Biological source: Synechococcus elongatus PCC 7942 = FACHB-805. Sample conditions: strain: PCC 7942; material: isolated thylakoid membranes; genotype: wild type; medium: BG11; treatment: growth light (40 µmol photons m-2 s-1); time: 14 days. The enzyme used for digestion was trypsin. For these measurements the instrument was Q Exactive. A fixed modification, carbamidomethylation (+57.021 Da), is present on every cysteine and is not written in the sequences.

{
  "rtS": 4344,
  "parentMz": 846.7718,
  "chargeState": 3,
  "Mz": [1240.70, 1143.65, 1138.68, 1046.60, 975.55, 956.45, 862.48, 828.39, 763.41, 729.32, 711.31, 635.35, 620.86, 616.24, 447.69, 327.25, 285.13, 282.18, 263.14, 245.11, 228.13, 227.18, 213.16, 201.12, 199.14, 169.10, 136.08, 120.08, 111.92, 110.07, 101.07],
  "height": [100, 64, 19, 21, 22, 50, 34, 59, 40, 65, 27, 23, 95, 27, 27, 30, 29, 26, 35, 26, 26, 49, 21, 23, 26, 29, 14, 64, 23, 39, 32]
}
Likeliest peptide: HFDESLVQLNDPPALVQELAFR
Posterior probability: 99%
Runners-up: none
Chemical formula: C115H176N30O35 | Error: +0.8 ppm | Intensity explained: 78% | Protein match: Nucleoside triphosphate pyrophosphatase (Synpcc7942_0209, Q31RS8) | Order taken from the database: H1-F2, D3-S5, L9-D11, E18-R22
Annotation: 101.07: imm(Q), 110.07: imm(H), 120.08: imm(F), 169.10: int. PA, 201.12: int. SL, 213.16: int. LV, 228.13: int. VQ, 282.18: int. PAL, 285.13: b2, 616.24: b5, 620.86: y11++, 635.35: y5, 711.31: b6-H2O, 729.32: b6, 763.41: y6, 828.39: b7, 862.48: y7, 956.45: b8, 975.55: y8, 1046.60: y9, 1143.65: y10, 1240.70: y11